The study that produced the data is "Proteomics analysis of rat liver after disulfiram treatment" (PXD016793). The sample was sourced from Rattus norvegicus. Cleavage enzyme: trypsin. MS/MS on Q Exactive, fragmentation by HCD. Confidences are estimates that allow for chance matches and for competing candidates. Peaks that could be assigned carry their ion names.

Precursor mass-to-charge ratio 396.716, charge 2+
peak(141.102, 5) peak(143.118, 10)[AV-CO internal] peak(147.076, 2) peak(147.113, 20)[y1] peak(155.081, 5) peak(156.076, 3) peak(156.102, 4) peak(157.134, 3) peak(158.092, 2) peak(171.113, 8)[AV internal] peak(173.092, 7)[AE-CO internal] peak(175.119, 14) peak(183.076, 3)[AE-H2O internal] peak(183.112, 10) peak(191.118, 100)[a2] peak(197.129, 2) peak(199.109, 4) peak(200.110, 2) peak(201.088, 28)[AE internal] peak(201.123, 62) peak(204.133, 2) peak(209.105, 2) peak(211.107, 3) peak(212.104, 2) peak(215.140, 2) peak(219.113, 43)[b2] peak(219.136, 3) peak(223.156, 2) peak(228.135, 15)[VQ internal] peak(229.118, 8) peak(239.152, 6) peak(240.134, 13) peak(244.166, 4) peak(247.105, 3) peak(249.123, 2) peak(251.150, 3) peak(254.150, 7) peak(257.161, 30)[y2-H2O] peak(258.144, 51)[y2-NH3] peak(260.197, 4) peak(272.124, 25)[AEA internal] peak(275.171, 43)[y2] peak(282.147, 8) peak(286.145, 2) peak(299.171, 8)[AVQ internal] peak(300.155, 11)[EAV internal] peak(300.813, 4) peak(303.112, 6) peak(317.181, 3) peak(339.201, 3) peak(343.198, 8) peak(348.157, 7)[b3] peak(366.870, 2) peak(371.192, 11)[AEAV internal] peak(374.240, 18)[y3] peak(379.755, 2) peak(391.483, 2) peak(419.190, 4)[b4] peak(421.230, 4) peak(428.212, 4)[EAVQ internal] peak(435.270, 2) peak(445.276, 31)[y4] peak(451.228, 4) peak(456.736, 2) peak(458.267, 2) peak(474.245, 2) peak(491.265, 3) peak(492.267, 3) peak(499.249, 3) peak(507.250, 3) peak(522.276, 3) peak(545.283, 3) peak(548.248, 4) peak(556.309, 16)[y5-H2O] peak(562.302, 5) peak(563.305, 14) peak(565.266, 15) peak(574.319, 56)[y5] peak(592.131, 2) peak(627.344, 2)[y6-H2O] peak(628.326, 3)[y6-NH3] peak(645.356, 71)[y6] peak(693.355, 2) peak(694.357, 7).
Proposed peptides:
#1 FAEAVQK: confident
Elemental formula: C36H57N9O11
Protein match: Carbamoyl-phosphate synthase [ammonia], mitochondrial (Cps1, P07756)
Position in protein: 1473-1479
Protein's organism: Rattus norvegicus
Termini: one end was not made by the enzyme
Order not fixed by the main ion series: none